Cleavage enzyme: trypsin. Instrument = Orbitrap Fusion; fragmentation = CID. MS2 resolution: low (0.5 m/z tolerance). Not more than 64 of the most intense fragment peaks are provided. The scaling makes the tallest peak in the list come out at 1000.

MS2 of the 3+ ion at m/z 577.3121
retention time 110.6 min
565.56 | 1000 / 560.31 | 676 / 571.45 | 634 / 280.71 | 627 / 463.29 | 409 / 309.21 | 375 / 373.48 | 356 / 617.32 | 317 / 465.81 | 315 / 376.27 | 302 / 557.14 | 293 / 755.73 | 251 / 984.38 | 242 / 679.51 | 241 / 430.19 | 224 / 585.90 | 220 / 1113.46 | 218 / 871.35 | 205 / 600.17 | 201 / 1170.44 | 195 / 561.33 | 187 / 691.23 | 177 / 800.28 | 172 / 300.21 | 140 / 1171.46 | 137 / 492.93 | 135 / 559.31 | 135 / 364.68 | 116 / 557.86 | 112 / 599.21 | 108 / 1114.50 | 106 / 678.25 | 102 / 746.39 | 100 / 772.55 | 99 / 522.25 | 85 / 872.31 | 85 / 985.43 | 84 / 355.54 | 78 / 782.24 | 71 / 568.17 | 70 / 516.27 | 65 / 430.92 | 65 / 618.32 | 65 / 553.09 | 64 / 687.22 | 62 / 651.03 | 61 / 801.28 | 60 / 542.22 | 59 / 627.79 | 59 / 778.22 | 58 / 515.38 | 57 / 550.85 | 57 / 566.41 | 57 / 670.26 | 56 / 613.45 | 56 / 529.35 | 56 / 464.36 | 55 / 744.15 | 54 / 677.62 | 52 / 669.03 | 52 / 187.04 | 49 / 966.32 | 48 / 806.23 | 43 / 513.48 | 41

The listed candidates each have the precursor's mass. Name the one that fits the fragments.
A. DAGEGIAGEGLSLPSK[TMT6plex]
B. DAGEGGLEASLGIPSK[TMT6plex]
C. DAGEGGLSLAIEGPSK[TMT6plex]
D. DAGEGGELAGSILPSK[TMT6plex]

The answer is C. Matches (b and y ions) = 15 for A, 16 for B, 24 for C and 16 for D.

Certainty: firm
Assigned peaks:
| m/z | ion |
|---|---|
| 565.56 | y9²⁺ |
| 560.31 | y3 |
| 571.45 | p-H2O³⁺ |
| 280.71 | y3²⁺ |
| 463.29 | y2 |
| 309.21 | y4²⁺ |
| 617.32 | y4 |
| 465.81 | y7²⁺ |
| 376.27 | y1 |
| 984.38 | b11 |
| 679.51 | y12²⁺ |
| 430.19 | b5 or y6²⁺ |
| 585.90 | b13²⁺ |
| 1113.46 | b12 |
| 871.35 | b10 |
| 600.17 | b7 |
| 1170.44 | b13 |
| 561.33 | y3 M+1 |
| 800.28 | b9 |
| 1171.46 | b13 M+1 |
| 492.93 | b11²⁺ |
| 599.21 | y4-H2O |
| 1114.50 | b12 M+1 |
| 678.25 | b15²⁺ |
| 746.39 | y5 |
| 772.55 | y14²⁺ |
| 522.25 | y8²⁺ |
| 872.31 | b10 M+1 |
| 985.43 | b11 M+1 |
| 782.24 | b9-H2O |
| 618.32 | y4 M+1 |
| 687.22 | b8 |
| 651.03 | y11²⁺ |
| 801.28 | b9 M+1 |
| 542.22 | y3-H2O |
| 613.45 | y10-H2O²⁺ |
| 464.36 | y2 M+1 |
| 744.15 | y13²⁺ |
| 187.04 | b2 |